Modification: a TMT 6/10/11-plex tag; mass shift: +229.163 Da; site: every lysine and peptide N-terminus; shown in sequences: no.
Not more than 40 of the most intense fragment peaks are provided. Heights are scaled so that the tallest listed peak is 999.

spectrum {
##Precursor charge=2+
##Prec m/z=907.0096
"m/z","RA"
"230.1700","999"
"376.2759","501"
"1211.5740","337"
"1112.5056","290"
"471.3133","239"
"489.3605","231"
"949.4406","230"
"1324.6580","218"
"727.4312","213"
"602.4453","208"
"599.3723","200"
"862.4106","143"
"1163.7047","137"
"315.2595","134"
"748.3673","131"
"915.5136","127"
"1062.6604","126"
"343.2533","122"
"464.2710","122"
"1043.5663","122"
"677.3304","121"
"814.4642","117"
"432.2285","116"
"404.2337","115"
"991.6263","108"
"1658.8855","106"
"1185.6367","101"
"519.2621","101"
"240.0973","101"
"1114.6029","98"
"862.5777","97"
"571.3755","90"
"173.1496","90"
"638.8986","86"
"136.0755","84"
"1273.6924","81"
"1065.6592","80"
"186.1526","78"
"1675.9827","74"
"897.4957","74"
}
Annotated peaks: y(1) +K at 376.2759, y(2) +I at 489.3605, y(3) +I at 602.4453, y(7) at 1065.6592, b(2) +DS at 432.2285, b(3) +S at 519.2621, b(5) +TG at 677.3304, b(6) +A at 748.3673, b(7) +N at 862.4106, b(8) +S at 949.4406, b(9) +Y at 1112.5056, b(10) +V at 1211.5740, b(11) +I at 1324.6580, a(2) at 404.2337, Y immonium at 136.0755, whole tag at 230.1700
Sequences that fit:
#1 DSSTGANSYVIIK (99%)
Intensity explained: 58%
Bonds covered: 10 of 12
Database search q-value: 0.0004
Neutral mass: 1812.005 Da
Stretches of unproven order: D1-S2, T4-G5

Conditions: Sampled organism(s): Canis lupus familiaris. The sample: strain: MDCK-II. Proteolytic enzyme: trypsin. Data acquired on Orbitrap Fusion Lumos.